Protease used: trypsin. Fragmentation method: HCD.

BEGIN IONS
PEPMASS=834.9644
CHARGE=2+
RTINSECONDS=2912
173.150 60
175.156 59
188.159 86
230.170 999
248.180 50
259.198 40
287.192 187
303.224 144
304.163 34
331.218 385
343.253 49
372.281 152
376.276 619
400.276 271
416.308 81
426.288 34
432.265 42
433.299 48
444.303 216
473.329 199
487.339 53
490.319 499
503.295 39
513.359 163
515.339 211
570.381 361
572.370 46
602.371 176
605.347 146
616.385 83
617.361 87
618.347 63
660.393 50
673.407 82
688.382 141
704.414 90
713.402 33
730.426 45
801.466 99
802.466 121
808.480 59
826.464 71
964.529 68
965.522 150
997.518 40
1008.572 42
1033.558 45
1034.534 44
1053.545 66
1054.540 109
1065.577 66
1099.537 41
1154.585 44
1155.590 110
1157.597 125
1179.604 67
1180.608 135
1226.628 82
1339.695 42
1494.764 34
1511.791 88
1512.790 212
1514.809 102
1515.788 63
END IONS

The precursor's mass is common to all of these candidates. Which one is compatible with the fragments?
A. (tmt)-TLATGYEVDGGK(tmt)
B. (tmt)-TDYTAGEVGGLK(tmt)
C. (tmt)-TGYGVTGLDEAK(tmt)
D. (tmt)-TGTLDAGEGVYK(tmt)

Candidate A: (tmt)-TLATGYEVDGGK(tmt). Matching the b and y ions to the spectrum gives 14 for A, 2 for B, 2 for C and 3 for D.

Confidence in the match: 0.99
Fragment assignments: 230.170 (tag ion), 376.276 (y1), 490.319 (y3), 331.218 (b1), 444.303 (b2), 515.339 (b3), 965.522 (b7), 605.347 (y4), 303.224 (a1), 704.414 (y5), 616.385 (b4), 673.407 (b5), 416.308 (a2), 1179.604 (b9), 1053.545 (y8), 487.339 (a3), 433.299 (y2), 1154.585 (y9), 426.288 (b2-H2O)